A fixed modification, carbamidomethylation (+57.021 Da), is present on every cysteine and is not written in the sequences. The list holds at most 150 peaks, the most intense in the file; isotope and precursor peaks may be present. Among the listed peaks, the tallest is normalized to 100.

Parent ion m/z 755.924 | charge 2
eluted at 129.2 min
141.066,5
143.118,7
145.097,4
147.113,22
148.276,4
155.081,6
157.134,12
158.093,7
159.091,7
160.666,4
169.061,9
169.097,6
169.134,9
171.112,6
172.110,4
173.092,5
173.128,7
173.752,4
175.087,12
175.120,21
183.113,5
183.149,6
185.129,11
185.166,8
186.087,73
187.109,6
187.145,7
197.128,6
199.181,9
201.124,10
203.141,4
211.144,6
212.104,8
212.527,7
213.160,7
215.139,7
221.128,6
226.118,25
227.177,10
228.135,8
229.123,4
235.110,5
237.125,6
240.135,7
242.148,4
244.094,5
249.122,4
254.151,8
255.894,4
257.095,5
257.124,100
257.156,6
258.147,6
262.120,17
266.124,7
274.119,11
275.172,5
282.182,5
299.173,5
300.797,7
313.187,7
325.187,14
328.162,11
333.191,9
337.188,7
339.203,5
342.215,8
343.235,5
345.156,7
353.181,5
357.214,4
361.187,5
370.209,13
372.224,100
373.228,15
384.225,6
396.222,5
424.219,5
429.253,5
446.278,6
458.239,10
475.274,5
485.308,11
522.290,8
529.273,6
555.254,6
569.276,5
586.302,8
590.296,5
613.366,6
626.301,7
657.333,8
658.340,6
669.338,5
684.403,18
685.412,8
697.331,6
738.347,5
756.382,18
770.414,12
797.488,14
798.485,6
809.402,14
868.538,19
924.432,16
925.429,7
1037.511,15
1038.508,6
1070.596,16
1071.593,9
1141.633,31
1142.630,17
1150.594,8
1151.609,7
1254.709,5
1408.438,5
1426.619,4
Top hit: ANAIAW(ox)ALAQIPQK
ID confidence: 0.75
Competing matches: another sequence or form (confidence 0.25)
Matched peaks:
- y1, 147.113
- internal AI-CO, 157.134
- a2, 158.093
- immonium W, 159.091
- b2-NH3, 169.061
- internal IP-CO, 183.149
- internal AI, 185.129
- b2, 186.087
- internal IP, 211.144
- internal PQ, 226.118
- internal QI, 242.148
- b3, 257.124
- y2-NH3, 258.147
- internal AW(ox), 274.119
- y2, 275.172
- internal NAI, 299.173
- internal LAQ, 313.187
- internal QIP, 339.203
- a4, 342.215
- internal AW(ox)A, 345.156
- b4-NH3, 353.181
- b4, 370.209
- y3, 372.224
- y3+i, 373.228
- internal ALAQ, 384.225
- b5-NH3, 424.219
- internal AIAW(ox), 458.239
- y4, 485.308
- y5, 613.366
- y6, 684.403
- y6+i, 685.412
- b7-NH3, 697.331
- y7, 797.488
- y7+i, 798.485
- y9, 1070.596
- y9+i, 1071.593
- y10, 1141.633
- y10+i, 1142.630
- y11, 1254.709

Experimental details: Sampled organism(s): Rattus norvegicus. Experimental condition: strain: Sprague-Dawley; material: liver; treatment: disulfiram; dose: 100 mg/kg body weight; medium: standard diet; time: 12 weeks. The proteins had been digested by trypsin. Precursors were fragmented using HCD; instrument: Q Exactive.